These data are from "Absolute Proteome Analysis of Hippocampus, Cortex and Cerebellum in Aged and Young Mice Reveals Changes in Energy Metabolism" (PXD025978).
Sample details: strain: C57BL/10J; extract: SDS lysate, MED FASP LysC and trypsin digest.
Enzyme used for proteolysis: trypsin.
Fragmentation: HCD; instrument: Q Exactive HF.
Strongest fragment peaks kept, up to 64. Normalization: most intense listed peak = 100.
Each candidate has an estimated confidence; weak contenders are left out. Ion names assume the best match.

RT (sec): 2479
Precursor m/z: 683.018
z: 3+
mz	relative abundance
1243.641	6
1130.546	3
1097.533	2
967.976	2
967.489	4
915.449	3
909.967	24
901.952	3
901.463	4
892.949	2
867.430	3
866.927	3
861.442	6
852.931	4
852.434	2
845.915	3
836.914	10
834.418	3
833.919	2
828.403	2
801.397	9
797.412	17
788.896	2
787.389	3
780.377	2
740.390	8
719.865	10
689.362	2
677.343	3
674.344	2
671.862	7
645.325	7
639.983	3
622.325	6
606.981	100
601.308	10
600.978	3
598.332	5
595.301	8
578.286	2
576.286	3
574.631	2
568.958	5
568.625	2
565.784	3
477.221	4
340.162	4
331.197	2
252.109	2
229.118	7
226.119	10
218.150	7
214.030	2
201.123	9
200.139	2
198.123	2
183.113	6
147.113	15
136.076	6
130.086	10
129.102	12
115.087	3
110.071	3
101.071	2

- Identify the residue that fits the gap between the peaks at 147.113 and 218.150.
  The distance between the peaks is 71.037, which fits the residue mass of alanine (A), 71.037.

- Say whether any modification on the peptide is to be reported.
  No reportable modification.

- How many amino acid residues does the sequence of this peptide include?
  It has 18 residues.

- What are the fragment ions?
  147.113: y1
218.150: y2
967.489: y9
565.784: y10^2
1243.641: y11
622.325: y11^2
671.862: y12^2
740.390: y13^2
797.412: y14^2
861.442: y15^2
574.631: y15^3
909.967: y16^2
606.981: y16^3
645.325: y17^3
229.118: b2
833.919: b15^2
915.449: b16^2
129.102: y1-H2O
130.086: y1-NH3
200.139: y2-H2O
788.896: y14-NH3^2
852.434: y15-H2O^2
852.931: y15-NH3^2
901.463: y16-NH3^2
201.123: a2
677.343: precursor-NH3^3
340.162: int PQN
477.221: int PQNH
576.286: int PQNHV
101.071: imm(Q)
110.071: imm(H)
136.076: imm(Y)
834.418: b15^2 isotope

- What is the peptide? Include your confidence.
  LDPQNHVLYSNRSAAYAK (confidence 0.99)